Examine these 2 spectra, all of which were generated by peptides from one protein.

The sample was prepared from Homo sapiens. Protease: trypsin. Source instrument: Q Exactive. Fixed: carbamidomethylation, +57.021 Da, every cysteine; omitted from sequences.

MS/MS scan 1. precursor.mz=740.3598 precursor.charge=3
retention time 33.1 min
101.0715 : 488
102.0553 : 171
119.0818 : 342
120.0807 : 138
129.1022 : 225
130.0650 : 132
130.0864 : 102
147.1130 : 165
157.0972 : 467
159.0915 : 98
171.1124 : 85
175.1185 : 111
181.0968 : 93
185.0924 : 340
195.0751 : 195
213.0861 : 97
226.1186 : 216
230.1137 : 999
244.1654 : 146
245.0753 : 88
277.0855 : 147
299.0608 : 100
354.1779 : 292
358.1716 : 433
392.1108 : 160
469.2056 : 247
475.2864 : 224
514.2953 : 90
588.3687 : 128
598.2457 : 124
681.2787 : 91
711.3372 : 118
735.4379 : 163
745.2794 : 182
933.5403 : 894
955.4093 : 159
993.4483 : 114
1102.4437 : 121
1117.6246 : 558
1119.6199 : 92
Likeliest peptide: TQQPQQDEM[Oxidation]PSPTFLTQVK (99%)
Interpreted peaks:
- 147.1130: y(1)
- 475.2864: y(4)
- 588.3687: y(5)
- 735.4379: y(6)
- 933.5403: y(8)
- 1117.6246: y(10)
- 230.1137: b(2)
- 358.1716: b(3)
- 711.3372: b(6)
- 955.4093: b(8)
- 1102.4437: b(9)
- 129.1022: y(1)-H2O
- 130.0864: y(1)-NH3
- 213.0861: b(2)-NH3
- 157.0972: PS-CO internal
- 185.0924: PS internal
- 226.1186: QP internal
- 245.0753: DE internal
- 277.0855: EM[Oxidation] internal
- 354.1779: QQP internal
- 392.1108: DEM[Oxidation] internal
- 469.2056: PQQD internal
- 598.2457: PQQDE internal
- 745.2794: PQQDEM[Oxidation] internal
- 101.0715: Imm-Q
- 102.0553: Imm-E
- 120.0807: Imm-F

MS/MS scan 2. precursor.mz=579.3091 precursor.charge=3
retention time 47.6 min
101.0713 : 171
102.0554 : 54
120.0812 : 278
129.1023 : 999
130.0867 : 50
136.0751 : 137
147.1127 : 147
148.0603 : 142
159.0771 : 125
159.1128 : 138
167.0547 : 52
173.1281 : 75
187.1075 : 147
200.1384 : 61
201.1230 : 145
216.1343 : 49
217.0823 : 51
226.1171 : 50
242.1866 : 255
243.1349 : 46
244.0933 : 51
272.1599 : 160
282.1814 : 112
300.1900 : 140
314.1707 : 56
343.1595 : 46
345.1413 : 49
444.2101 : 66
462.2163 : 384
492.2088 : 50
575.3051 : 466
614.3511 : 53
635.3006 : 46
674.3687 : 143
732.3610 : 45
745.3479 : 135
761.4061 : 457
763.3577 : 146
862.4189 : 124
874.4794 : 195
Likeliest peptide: TGIFTDQVLSVLKGEE (99%)
Interpreted peaks:
- 148.0603: y(1)
- 462.2163: y(4)
- 575.3051: y(5)
- 674.3687: y(6)
- 761.4061: y(7)
- 874.4794: y(8)
- 159.0771: b(2)
- 272.1599: b(3)
- 635.3006: b(6)
- 763.3577: b(7)
- 862.4189: b(8)
- 444.2101: y(4)-H2O
- 745.3479: b(7)-H2O
- 159.1128: SV-CO internal
- 173.1281: LS-CO internal
- 187.1075: SV internal
- 201.1230: LS internal
- 217.0823: TD internal
- 242.1866: LK internal
- 244.0933: DQ internal
- 282.1814: VLS-H2O internal
- 300.1900: VLS internal
- 343.1595: DQV internal
- 345.1413: TDQ internal
- 492.2088: FTDQ internal
- 101.0713: Imm-Q
- 102.0554: Imm-E
- 120.0812: Imm-F

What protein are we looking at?
Apolipoprotein C-II (APOC2, P02655).

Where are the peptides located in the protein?
TQQPQQDEMPSPTFLTQVK (23-41), TGIFTDQVLSVLKGEE (86-101).

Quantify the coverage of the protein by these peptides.
Covered residues: 35/101 (35%).